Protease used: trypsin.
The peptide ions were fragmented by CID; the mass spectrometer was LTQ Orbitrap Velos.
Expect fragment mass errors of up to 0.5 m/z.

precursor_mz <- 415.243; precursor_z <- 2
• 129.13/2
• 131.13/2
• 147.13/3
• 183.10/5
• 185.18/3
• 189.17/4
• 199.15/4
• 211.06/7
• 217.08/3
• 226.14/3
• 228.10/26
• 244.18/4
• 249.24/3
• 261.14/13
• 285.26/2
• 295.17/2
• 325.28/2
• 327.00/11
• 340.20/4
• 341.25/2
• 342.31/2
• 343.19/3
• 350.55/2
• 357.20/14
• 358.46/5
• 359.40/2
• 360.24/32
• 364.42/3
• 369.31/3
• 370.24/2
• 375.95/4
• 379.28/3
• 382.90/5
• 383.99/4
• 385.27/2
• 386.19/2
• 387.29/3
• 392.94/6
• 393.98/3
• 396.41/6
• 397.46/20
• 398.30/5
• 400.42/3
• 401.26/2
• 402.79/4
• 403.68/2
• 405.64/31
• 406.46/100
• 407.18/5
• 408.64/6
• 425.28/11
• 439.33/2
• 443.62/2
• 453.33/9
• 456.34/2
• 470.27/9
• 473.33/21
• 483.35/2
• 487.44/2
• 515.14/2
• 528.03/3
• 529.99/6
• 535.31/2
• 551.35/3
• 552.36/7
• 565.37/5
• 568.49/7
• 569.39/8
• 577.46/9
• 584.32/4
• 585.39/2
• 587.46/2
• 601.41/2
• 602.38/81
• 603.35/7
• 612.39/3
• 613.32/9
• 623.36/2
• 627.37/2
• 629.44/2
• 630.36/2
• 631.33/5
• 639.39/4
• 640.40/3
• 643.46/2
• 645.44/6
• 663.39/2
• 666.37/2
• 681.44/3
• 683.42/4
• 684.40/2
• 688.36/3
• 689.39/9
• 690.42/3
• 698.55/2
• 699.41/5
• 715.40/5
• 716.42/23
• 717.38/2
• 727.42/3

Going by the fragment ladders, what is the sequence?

Since the precursor at m/z 415.243 has charge 2+, its neutral mass is 828.471 Da.

With water plus a proton (19.018) as the starting point, the y ladder from the C-terminus reads:
y1 147.13: +128.11 = K/Q
y2 261.14: +114.01 = N
y3 360.24: +99.10 = V
y4 473.33: +113.09 = L/I
y5 602.38: +129.05 = E
y6 716.42: +114.04 = N
Intact peptide (MH+) less the final y ion: 113.06 = L/I

Reading the b ions from the N-terminus, with a proton (1.007) as the start:
b2 228.10: +227.09 = a mass that would fit A + R, or K/Q + V, or L/I + N
b3 357.20: +129.10 = E
b4 470.27: +113.07 = L/I
b5 569.39: +99.12 = V
b6 683.42: +114.03 = N
Going from the last b ion to the whole peptide (MH+ minus water): 128.05 = K/Q

The peptide that matches is LNEIVNK, with a calculated mass of 828.471 Da. The masses do not tell L from I or K from Q, so that choice is not read from the ladders.

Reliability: 0.99
Assigned peaks: y1 = 147.13, y2 = 261.14, y3 = 360.24, y4 = 473.33, y5 = 602.38, y6 = 716.42, b2 = 228.10, b3 = 357.20, b4 = 470.27, b5 = 569.39, b6 = 683.42, y1-18 = 129.13, y2-17 = 244.18, y3-17 = 343.19, y4-17 = 456.34, y5-18 = 584.32, y6-17 = 699.41, b2-17 = 211.06, b3-17 = 340.20, b4-17 = 453.33, b5-18 = 551.35, b5-17 = 552.36, precursor-18^2+ = 406.46, y5 isotope = 603.35, b6 isotope = 684.40, y6 isotope = 717.38